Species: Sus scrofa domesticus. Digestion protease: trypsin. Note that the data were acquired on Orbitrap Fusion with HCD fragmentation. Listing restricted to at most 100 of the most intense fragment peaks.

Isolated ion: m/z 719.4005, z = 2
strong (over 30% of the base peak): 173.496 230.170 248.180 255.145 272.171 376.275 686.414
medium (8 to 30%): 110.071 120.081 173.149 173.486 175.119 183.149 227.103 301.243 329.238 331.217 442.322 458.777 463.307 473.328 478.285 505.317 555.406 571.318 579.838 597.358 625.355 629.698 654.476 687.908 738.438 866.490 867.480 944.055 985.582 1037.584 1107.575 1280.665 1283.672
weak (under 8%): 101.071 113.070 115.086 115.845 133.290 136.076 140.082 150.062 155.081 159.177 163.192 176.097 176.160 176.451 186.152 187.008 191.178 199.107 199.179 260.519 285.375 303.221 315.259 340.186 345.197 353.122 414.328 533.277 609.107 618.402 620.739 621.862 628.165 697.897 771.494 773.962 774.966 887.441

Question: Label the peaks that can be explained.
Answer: {"imm. F": 120.08, "y1": 175.12, "tag ion": 230.17, "y2-NH3": 255.15, "y2": 272.17, "a1": 303.22, "b1": 331.22, "b2": 478.29, "y5": 571.32, "a3": 597.36, "b3": 625.36, "b4": 738.44, "b5": 867.48, "b7": 1037.58, "y9": 1107.58}

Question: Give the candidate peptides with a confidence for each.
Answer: {"(+229.16)-TFFLEIGEPR": "99%"}

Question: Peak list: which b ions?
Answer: b1, b2, b3, b4, b5 and b7.

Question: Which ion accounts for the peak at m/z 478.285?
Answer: Ion b2 is the peak at m/z 478.285: the first 2 residues (TF), charge 1+.

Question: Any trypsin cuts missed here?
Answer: None present.